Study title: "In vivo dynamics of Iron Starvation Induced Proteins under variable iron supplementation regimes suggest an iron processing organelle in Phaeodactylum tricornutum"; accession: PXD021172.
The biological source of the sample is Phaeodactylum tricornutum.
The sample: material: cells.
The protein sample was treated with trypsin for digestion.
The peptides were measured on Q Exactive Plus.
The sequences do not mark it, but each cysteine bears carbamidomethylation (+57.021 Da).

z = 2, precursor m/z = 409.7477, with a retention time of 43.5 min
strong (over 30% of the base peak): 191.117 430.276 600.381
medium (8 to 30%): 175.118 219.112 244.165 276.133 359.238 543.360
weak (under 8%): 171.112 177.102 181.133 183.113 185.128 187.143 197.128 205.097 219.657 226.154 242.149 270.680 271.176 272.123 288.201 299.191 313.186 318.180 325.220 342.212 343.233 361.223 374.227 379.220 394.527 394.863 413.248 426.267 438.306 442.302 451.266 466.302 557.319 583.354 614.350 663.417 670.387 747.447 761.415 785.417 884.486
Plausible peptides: {"AFGLAAIR": 0.99}
Modifications: none; Molecular formula: C38H63N11O9; Calculated mass: 817.4810 Da; Explained intensity: 74%; Bonds covered: 7 of 7; Measured neutral mass: 817.481 Da; Order not shown by the fragments: none
What each peak is: 171.11 (int(GL)), 175.12 (y(1)), 177.10 (int(FG-CO)), 185.13 (int(LA)), 191.12 (a(2)), 205.10 (int(FG)), 219.11 (b(2)), 242.15 (int(GLA)), 271.18 (y(2)-NH3), 276.13 (b(3)), 288.20 (y(2)), 313.19 (int(GLAA)), 318.18 (int(FGL)), 342.21 (y(3)-NH3), 359.24 (y(3)), 374.23 (y(7)^2), 413.25 (y(4)-NH3), 430.28 (y(4)), 543.36 (y(5)), 583.35 (y(6)-NH3), 600.38 (y(6)), 747.45 (y(7))